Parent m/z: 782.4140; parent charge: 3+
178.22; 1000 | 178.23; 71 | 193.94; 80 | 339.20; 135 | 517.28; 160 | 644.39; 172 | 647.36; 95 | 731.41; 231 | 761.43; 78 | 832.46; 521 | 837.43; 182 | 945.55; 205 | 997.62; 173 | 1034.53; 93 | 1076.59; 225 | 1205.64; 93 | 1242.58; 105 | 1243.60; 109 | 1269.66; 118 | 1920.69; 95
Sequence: APVAIGVAAMSTAEMLTSGLK[+114.0429]GR [fairly confident, 90%]
Modifications: a diglycine remnant of ubiquitin on K21
Elemental formula: C99H173N29O32S2
Calculated mass: 2344.2243 Da
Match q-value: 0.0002
Source protein: Eukaryotic translation initiation factor 2D (EIF2D, P41214)
Residues the ladder does not order: A1-A4, I5-A13, G19-R23
Fragment annotation: b4 at 339.20, y5 at 644.39, y6 at 731.41, y7 at 832.46, y8 at 945.55, y9 at 1076.59, y10 at 1205.64, b14 at 1269.66

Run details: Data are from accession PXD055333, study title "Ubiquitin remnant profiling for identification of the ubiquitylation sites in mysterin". The sample was taken from Homo sapiens. Protease: trypsin. Peptides were fragmented with HCD and the spectra were recorded on Orbitrap Fusion Lumos.